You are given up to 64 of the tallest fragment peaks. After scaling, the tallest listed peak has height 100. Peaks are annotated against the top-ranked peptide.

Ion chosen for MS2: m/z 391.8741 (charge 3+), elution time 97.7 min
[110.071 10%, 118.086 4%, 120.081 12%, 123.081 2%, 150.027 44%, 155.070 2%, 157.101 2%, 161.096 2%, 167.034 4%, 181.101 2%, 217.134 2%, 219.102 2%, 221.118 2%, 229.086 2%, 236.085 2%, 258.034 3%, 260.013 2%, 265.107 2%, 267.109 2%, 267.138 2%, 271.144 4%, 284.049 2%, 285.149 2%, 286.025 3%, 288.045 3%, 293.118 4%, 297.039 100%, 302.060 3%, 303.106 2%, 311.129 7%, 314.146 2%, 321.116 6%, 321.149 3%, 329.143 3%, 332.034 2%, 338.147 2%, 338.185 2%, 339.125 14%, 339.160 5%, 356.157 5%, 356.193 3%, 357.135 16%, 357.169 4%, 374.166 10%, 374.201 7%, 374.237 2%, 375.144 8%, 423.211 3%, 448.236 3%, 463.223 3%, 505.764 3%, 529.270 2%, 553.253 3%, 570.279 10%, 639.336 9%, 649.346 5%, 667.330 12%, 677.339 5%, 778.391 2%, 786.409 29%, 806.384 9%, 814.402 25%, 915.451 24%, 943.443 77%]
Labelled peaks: 118.09 -> y1 +V, 267.11 -> b2 +HE, 423.21 -> b3 +R, 570.28 -> b4 +F, 667.33 -> b5 +P, 814.40 -> b6 +F, 943.44 -> b7 +E, 553.25 -> b4-NH3, 463.22 -> b7-H2O²⁺, 639.34 -> a5, 786.41 -> a6, 915.45 -> a7, 110.07 -> Imm-H, 120.08 -> Imm-F
Hits:
1) HERFPFELV [tentative]
2) HERFPFEIV [tentative]
I/L variants: identical fragment masses.
Observed mass: 1172.600 Da

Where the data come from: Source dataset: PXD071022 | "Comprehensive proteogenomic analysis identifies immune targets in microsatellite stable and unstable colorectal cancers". The specimen is from Homo sapiens. Peptides analyzed as is, no protease digest. The experiment used Orbitrap Ascend as its mass spectrometer.